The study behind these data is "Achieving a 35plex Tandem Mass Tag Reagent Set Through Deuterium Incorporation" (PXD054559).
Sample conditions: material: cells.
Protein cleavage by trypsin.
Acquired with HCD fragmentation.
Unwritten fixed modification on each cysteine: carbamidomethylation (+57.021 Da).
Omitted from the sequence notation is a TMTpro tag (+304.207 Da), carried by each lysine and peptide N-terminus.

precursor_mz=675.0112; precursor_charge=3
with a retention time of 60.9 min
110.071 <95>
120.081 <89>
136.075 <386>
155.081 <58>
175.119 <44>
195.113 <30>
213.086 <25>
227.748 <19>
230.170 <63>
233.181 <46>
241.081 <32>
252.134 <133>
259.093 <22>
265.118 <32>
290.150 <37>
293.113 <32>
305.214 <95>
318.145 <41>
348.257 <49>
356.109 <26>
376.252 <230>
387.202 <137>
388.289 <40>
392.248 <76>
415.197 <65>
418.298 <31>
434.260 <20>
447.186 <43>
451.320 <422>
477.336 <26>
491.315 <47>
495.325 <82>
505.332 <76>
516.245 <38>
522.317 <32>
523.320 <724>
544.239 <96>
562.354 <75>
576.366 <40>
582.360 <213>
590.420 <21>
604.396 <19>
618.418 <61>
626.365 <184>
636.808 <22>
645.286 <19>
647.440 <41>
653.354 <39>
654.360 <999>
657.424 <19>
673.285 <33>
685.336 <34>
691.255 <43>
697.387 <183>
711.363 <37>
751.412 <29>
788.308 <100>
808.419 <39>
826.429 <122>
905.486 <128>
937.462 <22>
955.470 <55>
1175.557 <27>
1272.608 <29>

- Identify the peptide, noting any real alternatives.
  AFMPPGYEEDMK
Confidence: confident
Next best: none in contention

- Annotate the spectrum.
  m/z 654.360: b3+
m/z 523.320: b2+
m/z 451.320: y1+
m/z 136.075: imm Y
m/z 376.252: b1+
m/z 582.360: y2+
m/z 626.365: a3+
m/z 697.387: y3+
m/z 252.134: PPG internal
m/z 905.486: b6+
m/z 826.429: y4+
m/z 544.239: PPGYE internal
m/z 305.214: tag ion
m/z 120.081: imm F
m/z 495.325: a2+
m/z 415.197: PPGY internal
m/z 155.081: PG internal
m/z 955.470: y5+
m/z 348.257: a1+
m/z 447.186: PGYE internal
m/z 691.255: PGYEED internal
m/z 318.145: PGY internal
m/z 808.419: y4-H2O+
m/z 685.336: y9++
m/z 673.285: PPGYEE internal
m/z 265.118: YE-CO internal
m/z 293.113: YE internal
m/z 241.081: EE-H2O internal
m/z 195.113: PP internal
m/z 1272.608: y8+
m/z 751.412: b4+
m/z 1175.557: y7+
m/z 937.462: y5-H2O+
m/z 636.808: y8++
m/z 259.093: EE internal

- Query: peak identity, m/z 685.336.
  m/z: 685.336 | Ion: y9++ | Description: the last 9 residues (PPGYEEDMK), charge 2+

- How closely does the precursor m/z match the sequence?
  m/z calculated: 675.0102. Resulting error: +1.5 ppm.

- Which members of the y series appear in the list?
  y1, y2, y3, y4, y5, y7, y8 and y9.